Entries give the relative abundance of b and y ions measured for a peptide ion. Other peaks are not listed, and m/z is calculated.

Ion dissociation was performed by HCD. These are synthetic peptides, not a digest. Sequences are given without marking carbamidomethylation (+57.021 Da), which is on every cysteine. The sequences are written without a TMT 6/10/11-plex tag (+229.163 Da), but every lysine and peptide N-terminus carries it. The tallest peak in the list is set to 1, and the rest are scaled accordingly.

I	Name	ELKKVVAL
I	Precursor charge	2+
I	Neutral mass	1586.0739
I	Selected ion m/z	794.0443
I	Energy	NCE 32
Mass, abundance, Annotation
359.213, 0.100, b1
472.297, 0.040, b2
558.399, 0.030, y6 2+
593.910, 0.230, b4 2+
614.941, 0.200, y7 2+
643.444, 0.620, b5 2+
692.978, 1.000, b6 2+
728.497, 0.720, b7 2+
758.534, 0.070, y5
829.555, 0.050, b3
1115.792, 0.030, y6
1228.876, 0.070, y7

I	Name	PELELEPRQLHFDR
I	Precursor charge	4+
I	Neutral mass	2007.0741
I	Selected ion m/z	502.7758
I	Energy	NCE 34
Mass, abundance, Annotation
175.119, 0.200, y1
287.640, 0.070, y4 2+
290.146, 0.040, y2
356.861, 0.290, y8 3+
399.876, 0.010, y9 3+
437.214, 0.270, y3
437.570, 0.080, y10 3+
456.266, 0.520, b2
480.585, 0.010, y11 3+
486.262, 0.010, y7 2+
524.630, 0.020, b11 3+
534.789, 1.000, y8 2+
569.350, 0.310, b3
574.273, 0.090, y4
597.340, 0.030, b8 2+
599.310, 0.190, y9 2+
611.995, 0.010, b13 3+
655.852, 0.390, y10 2+
661.369, 0.090, b9 2+
687.357, 0.010, y5
698.392, 0.320, b4
717.911, 0.130, b10 2+
720.373, 0.180, y11 2+
776.915, 0.040, y12 2+
786.441, 0.010, b11 2+
811.476, 0.080, b5
815.416, 0.010, y6
841.436, 0.020, y13 2+
940.519, 0.040, b6

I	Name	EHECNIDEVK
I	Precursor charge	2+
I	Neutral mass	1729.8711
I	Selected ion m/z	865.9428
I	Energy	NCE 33
Mass, abundance, Annotation
359.213, 0.500, b1
376.276, 0.760, y1
475.344, 0.370, y2
496.272, 0.300, b2
604.387, 1.000, y3
625.314, 0.520, b3
686.840, 0.260, y9 2+
719.414, 0.450, y4
899.388, 0.250, b5
1012.472, 0.250, b6
1106.571, 0.300, y7
1127.499, 0.620, b7
1256.542, 0.180, b8
1355.610, 0.290, b9
1372.673, 0.300, y9

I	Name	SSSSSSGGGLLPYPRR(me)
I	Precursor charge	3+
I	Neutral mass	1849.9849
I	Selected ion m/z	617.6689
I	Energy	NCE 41
Mass, abundance, Annotation
189.135, 0.770, y1
221.648, 0.070, y3 2+
303.180, 0.030, y4 2+
317.202, 0.090, b1
351.706, 0.390, y5 2+
404.234, 0.070, b2
408.248, 0.160, y6 2+
442.288, 0.130, y3
491.266, 0.170, b3
493.301, 0.030, y8 2+
578.298, 0.210, b4
593.838, 0.040, y11 2+
605.352, 0.050, y4
665.330, 0.190, b5
680.870, 0.030, y13 2+
702.405, 0.490, y5
724.386, 0.080, y14 2+
752.362, 0.100, b6
767.902, 0.050, y15 2+
809.384, 0.050, b7
815.489, 0.070, y6
866.405, 0.150, b8
923.427, 1.000, b9
1036.511, 0.280, b10
1149.595, 0.060, b11